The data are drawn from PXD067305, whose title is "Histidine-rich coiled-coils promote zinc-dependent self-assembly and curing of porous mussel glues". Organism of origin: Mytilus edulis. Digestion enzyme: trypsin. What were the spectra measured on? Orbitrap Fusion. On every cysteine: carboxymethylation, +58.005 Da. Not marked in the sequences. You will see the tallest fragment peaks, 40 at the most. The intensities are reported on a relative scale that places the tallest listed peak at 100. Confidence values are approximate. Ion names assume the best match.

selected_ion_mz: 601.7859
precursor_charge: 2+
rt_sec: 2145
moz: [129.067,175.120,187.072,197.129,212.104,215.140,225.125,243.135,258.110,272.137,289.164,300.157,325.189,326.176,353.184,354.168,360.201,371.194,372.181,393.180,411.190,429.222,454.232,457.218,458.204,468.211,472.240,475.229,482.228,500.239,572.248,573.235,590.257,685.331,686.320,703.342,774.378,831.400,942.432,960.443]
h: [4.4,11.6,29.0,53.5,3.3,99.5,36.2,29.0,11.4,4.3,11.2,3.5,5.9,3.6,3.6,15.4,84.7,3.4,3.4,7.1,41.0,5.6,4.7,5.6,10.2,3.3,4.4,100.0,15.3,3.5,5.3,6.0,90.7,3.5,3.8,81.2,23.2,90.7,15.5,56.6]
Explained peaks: 129.067 int. GA, 175.120 y1, 187.072 int. EG, 215.140 a2, 225.125 b2-H2O, 243.135 b2, 258.110 int. EGA, 272.137 y2-NH3, 289.164 y2, 300.157 int. LEG, 354.168 b3-H2O, 360.201 y3, 371.194 int. LEGA, 372.181 b3, 411.190 b4-H2O, 457.218 y4-H2O, 458.204 y4-NH3, 472.240 a5, 475.229 y4, 482.228 b5-H2O, 500.239 b5, 572.248 y5-H2O, 573.235 y5-NH3, 590.257 y5, 685.331 y6-H2O, 686.320 y6-NH3, 703.342 y6, 774.378 y7, 831.400 y8, 942.432 y9-H2O, 960.443 y9
Candidate: ELEGALDN[Deamidated]ANR, very high, 99%
Mods: deamidation on N8; Formula: C48H79N15O21; Theoretical neutral mass: 1201.5575 Da; Error: -0.2 ppm; Explained intensity: 91%; Bonds covered: 9 of 10; Taxon: Mytilus edulis; Neutral mass: 1201.557 Da; Stretches of unproven order: E1-L2